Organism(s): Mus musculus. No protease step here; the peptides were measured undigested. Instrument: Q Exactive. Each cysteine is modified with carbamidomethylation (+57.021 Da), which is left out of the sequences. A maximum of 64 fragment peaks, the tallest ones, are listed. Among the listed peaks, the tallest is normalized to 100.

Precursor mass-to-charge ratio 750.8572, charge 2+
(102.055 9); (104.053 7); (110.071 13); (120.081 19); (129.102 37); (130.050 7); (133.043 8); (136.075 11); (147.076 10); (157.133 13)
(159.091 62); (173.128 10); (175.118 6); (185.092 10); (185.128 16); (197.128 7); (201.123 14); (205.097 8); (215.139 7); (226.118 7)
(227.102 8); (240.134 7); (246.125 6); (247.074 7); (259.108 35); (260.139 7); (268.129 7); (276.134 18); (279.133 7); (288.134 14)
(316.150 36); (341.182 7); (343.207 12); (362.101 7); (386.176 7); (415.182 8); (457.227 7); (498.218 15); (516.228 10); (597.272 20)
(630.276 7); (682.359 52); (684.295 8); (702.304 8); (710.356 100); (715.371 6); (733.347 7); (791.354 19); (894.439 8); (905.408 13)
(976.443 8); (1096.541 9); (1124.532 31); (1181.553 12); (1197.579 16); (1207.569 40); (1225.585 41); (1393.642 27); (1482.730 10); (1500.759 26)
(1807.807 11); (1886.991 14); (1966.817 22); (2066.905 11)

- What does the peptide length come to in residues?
  Residues: 13.

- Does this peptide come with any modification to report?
  Negative.

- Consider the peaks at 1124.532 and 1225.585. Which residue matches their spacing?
  Difference 101.053, in line with threonine (T) (residue mass 101.048).

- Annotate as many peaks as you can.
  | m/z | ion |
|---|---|
| 276.134 | y2 |
| 791.354 | y7 |
| 386.176 | b3 |
| 597.272 | b5 |
| 710.356 | b6 |
| 894.439 | b8 |
| 1124.532 | b10 |
| 1225.585 | b11 |
| 1207.569 | b11-H2O |
| 1393.642 | b12-H2O |
| 682.359 | a6 |
| 1096.541 | a10 |
| 1197.579 | a11 |
| 415.182 | int PSTE |
| 516.228 | int PSTET |
| 702.304 | int PSTETW |
| 102.055 | imm(E) |
| 159.091 | imm(W) |

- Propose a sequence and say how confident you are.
  1. RDNPNLPSTETWA (firm)

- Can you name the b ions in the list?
  b3, b5, b6, b8, b10 and b11.

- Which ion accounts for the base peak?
  m/z 710.356 is b6: the first 6 residues (RDNPNL), charge 1+.

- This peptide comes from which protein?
  Sulfotransferase (Sult6b2, B7ZWN4), residues 130 to 142.

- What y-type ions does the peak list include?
  y2 and y7.